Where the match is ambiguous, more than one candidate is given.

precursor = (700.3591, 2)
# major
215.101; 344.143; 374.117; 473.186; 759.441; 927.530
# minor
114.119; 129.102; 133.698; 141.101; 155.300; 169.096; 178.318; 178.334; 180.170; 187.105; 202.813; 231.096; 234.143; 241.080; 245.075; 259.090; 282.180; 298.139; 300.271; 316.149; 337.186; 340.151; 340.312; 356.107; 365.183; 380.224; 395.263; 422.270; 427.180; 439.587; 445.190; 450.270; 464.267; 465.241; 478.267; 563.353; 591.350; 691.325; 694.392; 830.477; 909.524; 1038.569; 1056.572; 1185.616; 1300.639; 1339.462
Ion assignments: 234.143 = y2+, 365.183 = y3+, 478.267 = y4+, 591.350 = y5+, 759.441 = y7+, 380.224 = y7++, 830.477 = y8+, 927.530 = y9+, 464.267 = y9++, 1056.572 = y10+, 1185.616 = y11+, 1300.639 = y12+, 215.101 = b2+, 344.143 = b3+, 473.186 = b4+, 129.102 = y1-H2O+, 909.524 = y9-H2O+, 1038.569 = y10-H2O+, 187.105 = a2+, 316.149 = a3+, 445.190 = a4+, 141.101 = int. PA-CO, 169.096 = int. PA, 231.096 = int. EE-CO, 241.080 = int. EE-H2O, 245.075 = int. DE, 259.090 = int. EE, 282.180 = int. PAI, 298.139 = int. EPA, 337.186 = int. PAPA, 356.107 = int. DEE-H2O, 374.117 = int. DEE, 395.263 = int. PAII, 427.180 = int. EEPA, 450.270 = int. PAPAI, 563.353 = int. PAPAII
Interpretation: VDEEPAPAIIMSK [99%]
Molecular formula: C61H102N14O21S
Mass error: -2.0 ppm
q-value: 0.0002
Observed mass: 1398.704 Da
Order not fixed by the main ion series: P7-A8, S12-K13

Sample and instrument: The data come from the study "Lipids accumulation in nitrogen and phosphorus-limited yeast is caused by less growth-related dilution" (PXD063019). The study's record names Yarrowia lipolytica and Rhodotorula toruloides. Sample details: strain: IFO0880; material: cells; method: label-free data-dependent acquisition, Orbitrap Fusion Lumos. Proteins were subjected to digestion with trypsin. Fragmentation by HCD.